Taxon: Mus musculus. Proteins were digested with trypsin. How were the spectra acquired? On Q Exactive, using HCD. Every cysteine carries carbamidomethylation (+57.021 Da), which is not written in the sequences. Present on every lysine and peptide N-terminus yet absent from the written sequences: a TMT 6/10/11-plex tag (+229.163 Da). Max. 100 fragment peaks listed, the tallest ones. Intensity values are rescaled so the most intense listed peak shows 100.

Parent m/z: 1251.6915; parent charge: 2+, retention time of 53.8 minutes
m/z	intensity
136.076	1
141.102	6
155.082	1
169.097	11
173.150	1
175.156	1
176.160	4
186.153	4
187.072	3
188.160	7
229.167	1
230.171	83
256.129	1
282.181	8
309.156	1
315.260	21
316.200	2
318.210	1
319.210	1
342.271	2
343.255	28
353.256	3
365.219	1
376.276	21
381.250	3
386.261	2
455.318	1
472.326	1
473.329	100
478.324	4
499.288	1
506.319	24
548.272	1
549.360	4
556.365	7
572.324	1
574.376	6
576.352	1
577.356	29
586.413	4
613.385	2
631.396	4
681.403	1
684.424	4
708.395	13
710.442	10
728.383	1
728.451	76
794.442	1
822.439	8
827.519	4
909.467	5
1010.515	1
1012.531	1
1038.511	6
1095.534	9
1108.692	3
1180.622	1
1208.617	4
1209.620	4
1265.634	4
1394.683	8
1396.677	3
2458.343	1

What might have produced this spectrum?
IYAMNSEGLGEPALVPGTPK
Est. probability: 99%

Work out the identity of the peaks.
136.076	imm Y
141.102	PA-CO internal
155.082	PG internal
169.097	PA internal
187.072	EG internal
230.171	whole tag
256.129	PGT internal
282.181	PAL internal
315.260	a1
343.255	b1
376.276	y1
381.250	PALV internal
455.318	y2-H2O
473.329	y2
478.324	a2
506.319	b2
549.360	a3
556.365	y3-H2O
574.376	y3
577.356	b3
613.385	y4-H2O
631.396	y4
708.395	b4
710.442	y5-H2O
728.451	y5
794.442	a5
822.439	b5
827.519	y6
909.467	b6
1010.515	a7
1038.511	b7
1095.534	b8
1108.692	y9
1180.622	a9
1208.617	b9
1209.620	b9 13C
1265.634	b10
1394.683	b11

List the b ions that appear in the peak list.
b1, b2, b3, b4, b5, b6, b7, b8, b9, b10 and b11.

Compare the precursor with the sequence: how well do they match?
Theory gives m/z 1251.6875; the error is then +3.2 ppm.